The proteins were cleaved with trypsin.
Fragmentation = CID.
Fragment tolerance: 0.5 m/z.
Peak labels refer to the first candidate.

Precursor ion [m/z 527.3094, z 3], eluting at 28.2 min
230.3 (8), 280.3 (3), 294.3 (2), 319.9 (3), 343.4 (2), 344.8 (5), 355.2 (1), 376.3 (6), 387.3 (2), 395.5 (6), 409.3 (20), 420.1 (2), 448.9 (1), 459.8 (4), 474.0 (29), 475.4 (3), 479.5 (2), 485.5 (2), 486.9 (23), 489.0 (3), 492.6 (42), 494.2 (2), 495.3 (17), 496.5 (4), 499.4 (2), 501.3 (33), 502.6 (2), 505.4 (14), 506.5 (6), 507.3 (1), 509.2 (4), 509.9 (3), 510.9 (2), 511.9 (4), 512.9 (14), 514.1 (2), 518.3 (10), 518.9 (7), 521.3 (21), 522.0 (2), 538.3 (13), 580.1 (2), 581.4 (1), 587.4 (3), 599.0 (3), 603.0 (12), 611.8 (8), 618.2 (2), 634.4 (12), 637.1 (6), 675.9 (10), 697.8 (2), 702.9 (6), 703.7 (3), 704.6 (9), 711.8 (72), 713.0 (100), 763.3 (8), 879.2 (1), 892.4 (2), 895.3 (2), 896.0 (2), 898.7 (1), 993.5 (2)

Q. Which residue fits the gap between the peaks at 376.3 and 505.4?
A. Observed difference: 129.1. Matching residue: glutamate (E). Residue mass: 129.0.

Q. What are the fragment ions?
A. 376.3 -> y1; 505.4 -> y2; 634.4 -> y3; 763.3 -> y4; 892.4 -> y5; 993.5 -> y6; 587.4 -> b1; 294.3 -> b1^2+; 344.8 -> b2^2+; 409.3 -> b3^2+; 474.0 -> b4^2+; 538.3 -> b5^2+; 603.0 -> b6^2+; 521.3 -> parent-18^3+; 506.5 -> y2 M+1

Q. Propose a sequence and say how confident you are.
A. [+229.1629]-K[+229.1629]TEEEEK[+229.1629] - 0.99

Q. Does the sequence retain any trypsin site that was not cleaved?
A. No cut occurred after K1, so the count is 1.

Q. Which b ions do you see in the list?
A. b1, b2, b3, b4, b5 and b6.

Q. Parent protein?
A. ATP-dependent RNA helicase DDX19A (Ddx19a, Q61655), residues 46 to 52; the same sequence is also encoded elsewhere (other genes: 1).

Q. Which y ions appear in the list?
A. y1, y2, y3, y4, y5 and y6.